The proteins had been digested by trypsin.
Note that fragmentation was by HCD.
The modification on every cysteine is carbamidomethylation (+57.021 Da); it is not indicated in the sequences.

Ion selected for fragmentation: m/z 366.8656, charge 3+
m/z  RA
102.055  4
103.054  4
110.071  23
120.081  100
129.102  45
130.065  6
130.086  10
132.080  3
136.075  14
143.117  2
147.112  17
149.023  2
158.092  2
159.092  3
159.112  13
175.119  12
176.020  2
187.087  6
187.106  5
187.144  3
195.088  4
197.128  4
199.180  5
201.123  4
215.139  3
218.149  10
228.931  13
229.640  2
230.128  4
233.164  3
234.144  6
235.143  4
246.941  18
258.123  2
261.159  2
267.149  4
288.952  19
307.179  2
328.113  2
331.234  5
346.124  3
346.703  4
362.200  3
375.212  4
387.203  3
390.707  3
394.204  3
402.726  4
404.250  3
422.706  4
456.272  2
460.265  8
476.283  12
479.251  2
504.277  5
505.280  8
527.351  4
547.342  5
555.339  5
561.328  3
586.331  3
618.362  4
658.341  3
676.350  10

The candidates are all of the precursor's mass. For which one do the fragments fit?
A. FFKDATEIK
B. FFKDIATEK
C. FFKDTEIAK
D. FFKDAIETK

C, which is FFKDTEIAK. Matched fragment ions of the b and y series: 4 for A, 4 for B, 6 for C and 4 for D.

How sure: 99%
Fragment matches: 102.06: imm(E); 120.08: imm(F); 129.10: y1-18; 130.09: y1-17; 147.11: y1; 201.12: y2-17; 218.15: y2; 267.15: a2; 328.11: int DTE-18; 331.23: y3; 346.12: int DTE; 402.73: y7(2+); 561.33: y5; 658.34: y6-18; 676.35: y6